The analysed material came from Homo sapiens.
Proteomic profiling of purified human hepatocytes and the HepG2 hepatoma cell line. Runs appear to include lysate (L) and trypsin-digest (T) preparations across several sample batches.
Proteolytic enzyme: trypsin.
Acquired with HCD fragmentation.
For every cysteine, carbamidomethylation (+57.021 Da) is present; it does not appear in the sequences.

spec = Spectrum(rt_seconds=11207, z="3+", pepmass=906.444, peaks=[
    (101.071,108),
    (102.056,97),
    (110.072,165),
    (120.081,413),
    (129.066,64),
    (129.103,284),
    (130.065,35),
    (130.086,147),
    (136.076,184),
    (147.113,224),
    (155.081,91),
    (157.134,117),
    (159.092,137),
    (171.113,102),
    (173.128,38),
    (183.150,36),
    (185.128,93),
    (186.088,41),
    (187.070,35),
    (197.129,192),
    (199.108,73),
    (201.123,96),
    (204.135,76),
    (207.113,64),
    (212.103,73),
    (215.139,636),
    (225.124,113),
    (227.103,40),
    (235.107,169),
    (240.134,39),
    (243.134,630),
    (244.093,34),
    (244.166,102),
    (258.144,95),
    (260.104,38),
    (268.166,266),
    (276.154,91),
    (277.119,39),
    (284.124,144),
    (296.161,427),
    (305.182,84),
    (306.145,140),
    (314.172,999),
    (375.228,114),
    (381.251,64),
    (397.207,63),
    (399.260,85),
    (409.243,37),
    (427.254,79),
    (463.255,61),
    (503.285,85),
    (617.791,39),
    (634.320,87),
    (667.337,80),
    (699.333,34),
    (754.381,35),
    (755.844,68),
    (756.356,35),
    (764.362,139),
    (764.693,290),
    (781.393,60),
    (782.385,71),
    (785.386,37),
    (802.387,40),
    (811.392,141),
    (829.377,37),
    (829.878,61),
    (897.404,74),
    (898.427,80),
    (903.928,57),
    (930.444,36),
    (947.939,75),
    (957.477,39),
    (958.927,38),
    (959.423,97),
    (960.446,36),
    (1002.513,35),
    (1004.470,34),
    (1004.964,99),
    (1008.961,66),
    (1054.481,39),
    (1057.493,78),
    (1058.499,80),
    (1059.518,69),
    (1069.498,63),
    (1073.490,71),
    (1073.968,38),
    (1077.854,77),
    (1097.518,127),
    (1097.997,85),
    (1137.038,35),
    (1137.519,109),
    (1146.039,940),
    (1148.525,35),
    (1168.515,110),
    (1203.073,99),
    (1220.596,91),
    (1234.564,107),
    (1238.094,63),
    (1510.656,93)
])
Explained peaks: 101.071: imm(Q); 102.056: a1; 120.081: imm(F); 129.103: y1-H2O; 130.086: y1-NH3; 136.076: imm(Y); 147.113: y1; 155.081: int(PG); 157.134: int(LA-CO); 185.128: int(LA); 187.070: int(GE); 215.139: a2; 225.124: b2-H2O; 243.134: b2; 258.144: y2-H2O; 260.104: int(MQ); 268.166: int(LPG); 276.154: y2; 277.119: int(FE); 284.124: int(PGE); 296.161: b3-H2O; 314.172: b3; 375.228: y3; 397.207: int(LPGE); 399.260: a4; 409.243: b4-H2O; 427.254: b4; 503.285: y4; 634.320: y5; 764.362: y6-NH3; 781.393: y6; 897.404: y14++; 947.939: y15++; 960.446: b17-NH3++; 1004.470: y16++; 1057.493: y8; 1058.499: y8 isotope; 1097.518: y18++; 1137.038: y19-H2O++; 1137.519: y19-NH3++; 1146.039: y19++; 1238.094: y21++
Candidate sequences:
1) ELALPGELTQSRSYDFEFMQVEK: 0.99
Modifications: none
Chemical formula: C121H185N29O40S
Intensity explained: 63%
Bonds covered: 14 of 22
Organism: Homo sapiens
Order not shown by the fragments: E1-L2, G6-E7, Q10-D15, F16-E17